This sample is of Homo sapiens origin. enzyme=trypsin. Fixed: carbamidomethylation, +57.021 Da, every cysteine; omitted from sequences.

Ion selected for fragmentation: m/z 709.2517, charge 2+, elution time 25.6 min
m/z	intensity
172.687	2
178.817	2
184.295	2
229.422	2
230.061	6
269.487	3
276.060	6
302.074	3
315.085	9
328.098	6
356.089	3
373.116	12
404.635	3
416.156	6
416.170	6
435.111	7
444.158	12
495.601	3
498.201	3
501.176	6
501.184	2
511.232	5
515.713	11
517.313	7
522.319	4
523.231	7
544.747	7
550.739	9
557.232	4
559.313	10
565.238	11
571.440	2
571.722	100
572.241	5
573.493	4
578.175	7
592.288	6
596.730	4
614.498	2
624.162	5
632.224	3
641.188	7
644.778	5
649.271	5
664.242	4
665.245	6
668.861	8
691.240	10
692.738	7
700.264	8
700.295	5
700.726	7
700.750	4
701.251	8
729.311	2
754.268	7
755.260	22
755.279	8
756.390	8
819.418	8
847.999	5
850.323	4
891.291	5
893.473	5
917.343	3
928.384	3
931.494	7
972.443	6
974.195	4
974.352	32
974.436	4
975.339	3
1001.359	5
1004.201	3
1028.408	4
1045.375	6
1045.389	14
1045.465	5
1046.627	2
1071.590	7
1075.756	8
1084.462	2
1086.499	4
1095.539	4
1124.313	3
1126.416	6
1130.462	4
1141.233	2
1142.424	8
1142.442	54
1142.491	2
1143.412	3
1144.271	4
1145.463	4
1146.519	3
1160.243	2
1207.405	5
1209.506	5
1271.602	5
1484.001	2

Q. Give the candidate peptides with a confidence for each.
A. CDPAGYY[Phospho]CGFK
How sure: very strong, 99%

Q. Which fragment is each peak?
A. b2 276.060, b3 373.116, b4 444.158, b5 501.176, y4 511.232, y9 2+ 571.722, b6 664.242, p-NH3 2+ 700.750, y5 754.268, y6 917.343, y7 974.352, y8 1045.389, b9 1124.313, y9 1142.442

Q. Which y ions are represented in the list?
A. y4, y5, y6, y7, y8 and y9.

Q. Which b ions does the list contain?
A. b2, b3, b4, b5, b6 and b9.

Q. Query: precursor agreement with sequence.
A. m/z (calc) = 709.2513; error = +0.6 ppm.

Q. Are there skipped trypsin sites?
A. Missed sites: 0.